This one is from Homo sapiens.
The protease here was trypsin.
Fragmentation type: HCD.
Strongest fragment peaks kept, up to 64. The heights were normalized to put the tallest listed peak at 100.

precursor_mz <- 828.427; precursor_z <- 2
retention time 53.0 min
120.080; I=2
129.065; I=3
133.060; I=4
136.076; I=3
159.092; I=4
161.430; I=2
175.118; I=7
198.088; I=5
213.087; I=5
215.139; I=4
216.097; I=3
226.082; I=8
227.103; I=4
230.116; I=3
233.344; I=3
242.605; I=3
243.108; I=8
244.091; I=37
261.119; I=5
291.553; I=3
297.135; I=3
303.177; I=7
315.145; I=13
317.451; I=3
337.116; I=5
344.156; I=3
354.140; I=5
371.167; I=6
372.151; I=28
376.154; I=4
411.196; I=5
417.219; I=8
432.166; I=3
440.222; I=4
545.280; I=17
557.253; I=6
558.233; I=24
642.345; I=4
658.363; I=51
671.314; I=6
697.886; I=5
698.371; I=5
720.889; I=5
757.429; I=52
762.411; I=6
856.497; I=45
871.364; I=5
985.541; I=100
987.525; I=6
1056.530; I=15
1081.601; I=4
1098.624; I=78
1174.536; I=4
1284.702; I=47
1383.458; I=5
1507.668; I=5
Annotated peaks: 175.118 is y1 +R, 303.177 is y3 +GA, 417.219 is y4 +N, 545.280 is y5 +Q, 658.363 is y6 +L, 757.429 is y7 +V, 856.497 is y8 +V, 985.541 is y9 +E, 1098.624 is y10 +I, 1284.702 is y11 +W, 244.091 is b2 +N[Deamidated]Q, 372.151 is b3 +Q, 558.233 is b4 +W, 671.314 is b5 +I, 1081.601 is y10-17, 698.371 is y12-17(2+), 226.082 is b2-18, 354.140 is b3-18, 216.097 is a2, 344.156 is a3, 129.065 is GA internal, 243.108 is QN internal, 315.145 is QW internal, 371.167 is QNGA internal, 159.092 is Imm-W
Putative peptide: N[Deamidated]QQWIEVVLQNGAR - favoured, 75% / NQ[Deamidated]QWIEVVLQNGAR - outside chance, 20%
Source protein: Serine protease HTRA4 (HTRA4, P83105); Position in protein: 222-235